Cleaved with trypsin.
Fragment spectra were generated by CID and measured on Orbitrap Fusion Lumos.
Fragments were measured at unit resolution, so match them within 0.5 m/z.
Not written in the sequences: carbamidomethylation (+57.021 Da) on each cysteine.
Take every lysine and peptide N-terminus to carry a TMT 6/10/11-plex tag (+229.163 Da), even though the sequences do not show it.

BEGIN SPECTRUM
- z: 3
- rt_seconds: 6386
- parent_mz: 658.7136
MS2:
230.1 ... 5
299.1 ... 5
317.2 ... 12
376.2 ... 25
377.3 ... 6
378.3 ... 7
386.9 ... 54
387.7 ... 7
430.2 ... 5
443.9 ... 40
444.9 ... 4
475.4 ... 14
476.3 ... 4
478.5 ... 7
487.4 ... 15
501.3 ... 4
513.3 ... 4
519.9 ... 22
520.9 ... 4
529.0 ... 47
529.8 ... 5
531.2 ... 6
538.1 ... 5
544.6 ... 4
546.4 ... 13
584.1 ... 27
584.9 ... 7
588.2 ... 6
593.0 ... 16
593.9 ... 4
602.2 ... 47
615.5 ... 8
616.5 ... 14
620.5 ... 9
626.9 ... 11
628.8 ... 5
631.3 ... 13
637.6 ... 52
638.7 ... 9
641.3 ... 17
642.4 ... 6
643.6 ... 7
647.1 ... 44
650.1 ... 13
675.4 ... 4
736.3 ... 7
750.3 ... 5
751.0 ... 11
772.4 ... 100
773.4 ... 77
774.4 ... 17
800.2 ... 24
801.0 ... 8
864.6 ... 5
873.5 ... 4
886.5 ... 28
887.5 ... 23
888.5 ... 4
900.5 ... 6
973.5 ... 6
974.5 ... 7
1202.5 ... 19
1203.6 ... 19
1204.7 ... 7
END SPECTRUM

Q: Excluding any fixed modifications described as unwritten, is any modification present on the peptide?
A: No, there is none to report.

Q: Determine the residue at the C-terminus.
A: Lysine (K).

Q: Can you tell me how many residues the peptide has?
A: It has 15 residues.

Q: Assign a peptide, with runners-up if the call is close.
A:
- LSGQSAISTQPEAVK | 99%

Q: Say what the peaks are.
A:
376.2,y1
377.3,y1 13C
386.9,y5 2+
430.2,b2
443.9,b7 2+
475.4,y2
476.3,y2 13C
487.4,b8 2+ or b3
501.3,y7 2+
529.0,b9-H2O 2+
546.4,y3
593.0,b10-H2O 2+ or y9-NH3 2+
602.2,b10 2+
641.3,b11-H2O 2+
675.4,y4
750.3,b13 2+
772.4,y5
800.2,b14 2+
886.5,b7
900.5,y6
973.5,b8
1202.5,b10